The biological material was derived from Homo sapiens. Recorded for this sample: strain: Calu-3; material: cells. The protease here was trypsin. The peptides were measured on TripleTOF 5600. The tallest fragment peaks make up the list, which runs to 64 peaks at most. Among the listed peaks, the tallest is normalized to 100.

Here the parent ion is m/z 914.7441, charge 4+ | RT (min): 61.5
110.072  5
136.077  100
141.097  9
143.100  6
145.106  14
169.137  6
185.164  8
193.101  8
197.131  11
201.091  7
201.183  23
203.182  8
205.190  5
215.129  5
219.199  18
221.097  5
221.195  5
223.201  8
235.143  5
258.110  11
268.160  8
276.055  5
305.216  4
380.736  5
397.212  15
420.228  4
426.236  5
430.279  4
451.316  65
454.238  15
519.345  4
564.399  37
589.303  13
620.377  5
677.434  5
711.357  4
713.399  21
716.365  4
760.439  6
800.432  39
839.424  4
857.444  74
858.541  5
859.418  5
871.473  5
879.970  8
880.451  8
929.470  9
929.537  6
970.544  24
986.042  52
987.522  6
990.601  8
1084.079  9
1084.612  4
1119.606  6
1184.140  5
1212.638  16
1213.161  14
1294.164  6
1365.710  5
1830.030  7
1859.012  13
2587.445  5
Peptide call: [+304.2054]-TLTGTVIDSGDGVTHVIPVAEGYVIGSC[+45.9877]IK[+304.2054] (0.99)
Formula: C147[13C]14H267N39[15N]2O50S2
Calculated monoisotopic mass: 3654.9462 Da
Intensity explained: 59%
Cleavages seen: 15 of 29
Order not fixed by the main ion series: T1-L2, T3-I7, D8-H15, V16-I17, P18-V19
Peak annotations: 451.316 = y1, 564.399 = y2, 713.399 = y3, 800.432 = y4, 857.444 = y5, 970.544 = y6, 519.345 = b2, 990.601 = b7, 879.970 = b15^2+, 986.042 = b17^2+, 1084.079 = b19^2+, 1119.606 = b20^2+, 1184.140 = b21^2+, 1212.638 = b22^2+, 1294.164 = b23^2+, 420.228 = y5-18^2+, 760.439 = b5-18, 258.110 = internal AEG, 110.072 = imm H, 136.077 = imm Y